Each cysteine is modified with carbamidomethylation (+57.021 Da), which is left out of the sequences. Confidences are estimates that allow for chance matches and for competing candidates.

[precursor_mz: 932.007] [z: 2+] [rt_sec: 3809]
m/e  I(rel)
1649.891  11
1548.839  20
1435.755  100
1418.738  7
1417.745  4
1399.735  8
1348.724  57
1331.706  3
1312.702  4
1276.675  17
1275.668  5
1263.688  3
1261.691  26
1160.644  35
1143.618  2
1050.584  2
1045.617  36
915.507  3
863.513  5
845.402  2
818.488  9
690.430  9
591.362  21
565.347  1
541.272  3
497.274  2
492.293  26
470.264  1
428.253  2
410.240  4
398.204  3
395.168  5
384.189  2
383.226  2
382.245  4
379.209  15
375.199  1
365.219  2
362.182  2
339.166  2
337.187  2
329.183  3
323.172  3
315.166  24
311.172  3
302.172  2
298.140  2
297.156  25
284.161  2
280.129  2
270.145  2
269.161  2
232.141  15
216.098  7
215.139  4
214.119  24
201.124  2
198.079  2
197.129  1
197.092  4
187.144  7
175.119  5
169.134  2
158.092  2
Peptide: VNTLSSTDINQVVLFGR [confident]
Modified residues: none | Elemental formula: C81H135N23O27 | Bond coverage: 14 of 16 | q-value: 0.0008 | Order not shown by the fragments: V1-N2, I9-N10
Ions assigned:
175.12 → y1
232.14 → y2
379.21 → y3
492.29 → y4
591.36 → y5
690.43 → y6
818.49 → y7
1045.62 → y9
1160.64 → y10
1261.69 → y11
1348.72 → y12
1435.76 → y13
1548.84 → y14
1649.89 → y15
214.12 → b2
315.17 → b3
428.25 → b4
158.09 → y1-NH3
362.18 → y3-NH3
915.51 → y8-NH3
1143.62 → y10-NH3
1331.71 → y12-NH3
1417.75 → y13-H2O
1418.74 → y13-NH3
197.09 → b2-NH3
297.16 → b3-H2O
298.14 → b3-NH3
410.24 → b4-H2O
497.27 → b5-H2O
187.14 → internal TL-CO
197.13 → internal TL-H2O
201.12 → internal LS
215.14 → internal TL
216.10 → internal NT
284.16 → internal TLS-H2O
302.17 → internal TLS
311.17 → internal NTL-H2O
329.18 → internal NTL

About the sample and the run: The sample was taken from Schistosoma mansoni. Conditions of this sample: material: esophageal fragment; time: adult, 45 days after mouse infection. Protein digestion was performed with trypsin.